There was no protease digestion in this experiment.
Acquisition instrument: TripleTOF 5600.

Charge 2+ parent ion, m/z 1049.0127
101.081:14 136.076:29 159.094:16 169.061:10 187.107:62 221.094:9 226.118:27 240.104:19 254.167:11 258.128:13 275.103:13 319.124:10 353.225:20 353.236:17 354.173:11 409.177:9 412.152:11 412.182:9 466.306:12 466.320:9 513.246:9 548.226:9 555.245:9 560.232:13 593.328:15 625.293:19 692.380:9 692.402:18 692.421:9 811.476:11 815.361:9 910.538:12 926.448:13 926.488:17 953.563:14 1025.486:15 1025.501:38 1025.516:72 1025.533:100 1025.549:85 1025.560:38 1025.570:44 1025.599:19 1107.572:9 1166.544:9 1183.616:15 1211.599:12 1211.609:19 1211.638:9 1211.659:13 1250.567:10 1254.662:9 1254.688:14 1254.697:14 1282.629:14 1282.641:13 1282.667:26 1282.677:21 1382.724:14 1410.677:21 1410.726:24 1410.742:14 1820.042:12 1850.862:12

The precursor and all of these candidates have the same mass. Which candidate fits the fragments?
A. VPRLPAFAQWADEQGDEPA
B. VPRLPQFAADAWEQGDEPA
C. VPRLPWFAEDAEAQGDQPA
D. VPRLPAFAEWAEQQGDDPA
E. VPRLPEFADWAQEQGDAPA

The peptide is VPRLPEFADWAQEQGDAPA (E). A count of matched b and y ions gives 3 for A, 3 for B, 6 for C, 3 for D and 10 for E.

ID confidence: 0.99
Peak labels: 159.094 is imm(W), 187.107 is y2+, 353.225 is b3+, 412.182 is y5-H2O+, 466.320 is b4+, 560.232 is internal PEFAD, 692.402 is b6+, 815.361 is y8+, 910.538 is b8+, 1025.549 is b9+, 1211.609 is b10+, 1254.662 is a11+, 1282.667 is b11+, 1382.724 is a12+, 1410.726 is b12+